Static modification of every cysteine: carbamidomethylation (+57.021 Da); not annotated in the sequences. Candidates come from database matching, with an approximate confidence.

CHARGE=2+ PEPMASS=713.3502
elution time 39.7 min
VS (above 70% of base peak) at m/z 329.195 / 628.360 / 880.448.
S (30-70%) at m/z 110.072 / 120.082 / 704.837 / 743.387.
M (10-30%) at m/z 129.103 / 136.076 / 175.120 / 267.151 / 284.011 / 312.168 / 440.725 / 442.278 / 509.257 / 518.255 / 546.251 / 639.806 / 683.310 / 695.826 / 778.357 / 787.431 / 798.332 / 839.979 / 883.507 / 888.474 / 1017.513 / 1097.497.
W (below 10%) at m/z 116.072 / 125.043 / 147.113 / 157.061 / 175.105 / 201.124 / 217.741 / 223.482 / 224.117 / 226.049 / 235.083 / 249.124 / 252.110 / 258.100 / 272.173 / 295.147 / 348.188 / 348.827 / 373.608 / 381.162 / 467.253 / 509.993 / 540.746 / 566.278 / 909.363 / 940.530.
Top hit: FFNHHDWLPGR, confident
Mods: none
Molecular formula: C68H88N20O15
Calculated monoisotopic mass: 1424.6738 Da
Bonds covered: 9 of 10
From protein: Beta-1,3-galactosyltransferase 2 (B3GALT2, O43825)
Protein positions: 42-52
Protein's organism: Homo sapiens
Explained peaks:
ion	m/z
imm(H)	110.072
imm(F)	120.082
y1	175.120
int. NH-CO	224.117
int. NH	252.110
a2	267.151
b2	295.147
y3-NH3	312.168
y3	329.195
y7 2+	440.725
y4	442.278
y8 2+	509.257
a4	518.255
b8-NH3 2+	540.746
b4	546.251
y9 2+	566.278
y5	628.360
y10 2+	639.806
b5	683.310
p-NH3 2+	704.837
y6	743.387
b6	798.332
y7	880.448
y8	1017.513
b8	1097.497

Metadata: The sample under study is from Homo sapiens. Precursor fragmentation: HCD.